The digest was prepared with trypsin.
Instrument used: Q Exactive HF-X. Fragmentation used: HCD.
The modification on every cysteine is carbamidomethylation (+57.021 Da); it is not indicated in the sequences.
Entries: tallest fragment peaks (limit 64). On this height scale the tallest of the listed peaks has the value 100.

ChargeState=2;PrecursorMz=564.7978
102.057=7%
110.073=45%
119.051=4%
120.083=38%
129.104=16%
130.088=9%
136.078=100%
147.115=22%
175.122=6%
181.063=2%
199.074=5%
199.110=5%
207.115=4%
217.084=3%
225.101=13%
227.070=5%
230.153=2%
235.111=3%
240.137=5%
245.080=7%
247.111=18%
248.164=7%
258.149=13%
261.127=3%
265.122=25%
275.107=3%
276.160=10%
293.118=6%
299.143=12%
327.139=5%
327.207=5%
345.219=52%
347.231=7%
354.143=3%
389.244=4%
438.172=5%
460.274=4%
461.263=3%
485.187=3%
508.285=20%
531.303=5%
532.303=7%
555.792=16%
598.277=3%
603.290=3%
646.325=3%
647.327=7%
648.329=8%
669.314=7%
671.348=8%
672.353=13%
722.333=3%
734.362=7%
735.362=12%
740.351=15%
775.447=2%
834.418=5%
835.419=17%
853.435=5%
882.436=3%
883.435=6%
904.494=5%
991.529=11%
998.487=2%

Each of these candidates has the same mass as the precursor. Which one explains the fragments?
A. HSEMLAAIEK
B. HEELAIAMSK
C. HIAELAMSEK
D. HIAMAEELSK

A fits best. Matches (b and y ions) = 12 for A, 2 for B, 4 for C and 3 for D.

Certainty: confident
Labelled peaks:
  147.115 y1
  276.160 y2
  389.244 y3
  775.447 y7
  904.494 y8
  991.529 y9
  225.101 b2
  354.143 b3
  485.187 b4
  598.277 b5
  669.314 b6
  740.351 b7
  853.435 b8
  129.104 y1-H2O
  130.088 y1-NH3
  258.149 y2-H2O
  722.333 b7-H2O
  835.419 b8-H2O
  555.792 precursor-H2O^2
  102.057 immonium E
  110.073 immonium H
Further peaks fit a co-eluting peptide: EYYYYPTK (2+, m/z 563.77): y2 248.164, b2 293.118, y3 345.219, y4 508.285, y5 671.348, y6 834.418